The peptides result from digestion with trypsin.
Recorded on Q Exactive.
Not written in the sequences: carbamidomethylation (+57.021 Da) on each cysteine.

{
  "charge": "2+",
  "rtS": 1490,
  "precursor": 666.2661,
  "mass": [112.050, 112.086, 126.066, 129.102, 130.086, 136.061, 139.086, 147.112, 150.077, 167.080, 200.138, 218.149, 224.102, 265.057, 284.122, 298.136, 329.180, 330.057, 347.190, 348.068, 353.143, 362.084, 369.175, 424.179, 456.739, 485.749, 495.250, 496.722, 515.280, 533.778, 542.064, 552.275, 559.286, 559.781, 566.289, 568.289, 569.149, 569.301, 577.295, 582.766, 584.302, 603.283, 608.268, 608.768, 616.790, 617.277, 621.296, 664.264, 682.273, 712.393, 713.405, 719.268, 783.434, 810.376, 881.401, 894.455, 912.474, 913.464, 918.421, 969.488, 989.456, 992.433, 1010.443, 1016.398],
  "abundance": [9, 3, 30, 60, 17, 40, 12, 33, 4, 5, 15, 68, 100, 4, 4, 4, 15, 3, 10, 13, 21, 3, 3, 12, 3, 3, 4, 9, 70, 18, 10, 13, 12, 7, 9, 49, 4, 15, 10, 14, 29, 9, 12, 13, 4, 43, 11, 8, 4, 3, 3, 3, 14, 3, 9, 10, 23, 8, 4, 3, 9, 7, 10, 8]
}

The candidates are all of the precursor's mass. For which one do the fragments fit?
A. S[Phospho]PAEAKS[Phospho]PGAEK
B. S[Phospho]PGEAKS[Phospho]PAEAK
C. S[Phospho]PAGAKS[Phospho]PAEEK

Option B. Number of matched b and y ions: 5 for A, 10 for B and 3 for C.

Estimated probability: 99%
Peaks accounted for:
y1-H2O 129.102
y1-NH3 130.086
y1 147.112
b2-H3PO4 167.080
y2-H2O 200.138
y2 218.149
b3-H3PO4 224.102
b2 265.057
int(PGE) 284.122
int(PAE) 298.136
y3-H2O 329.180
y3 347.190
b4-H3PO4 353.143
int(PAEA) 369.175
b5-H3PO4 424.179
y9-H3PO4 2+ 456.739
y9-H2O 2+ 496.722
y5 515.280
y11-H3PO4 2+ 533.778
b6-H3PO4 552.275
y11 2+ 582.766
y6-H3PO4 584.302
prec-H3PO4 2+ 617.277
y6-H2O 664.264
y6 682.273
y7-H3PO4 712.393
b7-H3PO4 719.268
y8-H3PO4 783.434
y7 810.376
y8 881.401
y9-H3PO4 912.474
y10-H3PO4 969.488
y9-H2O 992.433
y9 1010.443
b10-H3PO4 1016.398